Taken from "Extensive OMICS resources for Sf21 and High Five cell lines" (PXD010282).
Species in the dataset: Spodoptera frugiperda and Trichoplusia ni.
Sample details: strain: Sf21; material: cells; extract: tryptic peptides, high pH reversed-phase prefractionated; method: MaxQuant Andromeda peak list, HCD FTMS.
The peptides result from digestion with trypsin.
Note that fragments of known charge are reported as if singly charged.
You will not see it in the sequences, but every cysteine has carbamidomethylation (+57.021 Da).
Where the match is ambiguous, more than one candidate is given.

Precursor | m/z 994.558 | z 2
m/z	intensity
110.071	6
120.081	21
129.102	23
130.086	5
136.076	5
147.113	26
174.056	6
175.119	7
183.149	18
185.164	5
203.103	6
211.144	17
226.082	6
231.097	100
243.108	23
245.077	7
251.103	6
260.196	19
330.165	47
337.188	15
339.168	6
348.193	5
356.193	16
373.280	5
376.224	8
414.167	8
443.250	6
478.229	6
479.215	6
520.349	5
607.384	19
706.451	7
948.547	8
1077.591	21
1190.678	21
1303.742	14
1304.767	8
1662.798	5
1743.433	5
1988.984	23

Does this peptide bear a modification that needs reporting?
No modification to report.

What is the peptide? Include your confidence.
TEVLNQIIENQVSFILK
Estimated confidence: very high, 99%

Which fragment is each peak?
b2 231.097 | b3 330.165 | y1 147.113 | y1-18 129.102 | int(NQ) 243.108 | y9 1077.591 | immonium F 120.081 | y10 1190.678 | y5 607.384 | y2 260.196 | int(LNQ) 356.193 | y8 948.547 | y6 706.451 | a2 203.103 | b4 443.250 | y3 373.280 | int(SFI) 348.193 | y1-17 130.086 | y4 520.349

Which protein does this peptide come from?
SFRICE_017517 (SFRICE_017517, A0A2H1X1Y9, Spodoptera frugiperda), residues 647 to 663 (other genes whose proteins hold it: 1).

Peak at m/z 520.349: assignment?
m/z 520.349 is identified as y4, representing the last 4 residues (FILK), charge 1+.

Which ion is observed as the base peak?
Identity of m/z 231.097: b2 - the first 2 residues (TE), charge 1+.

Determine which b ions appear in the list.
b2, b3 and b4.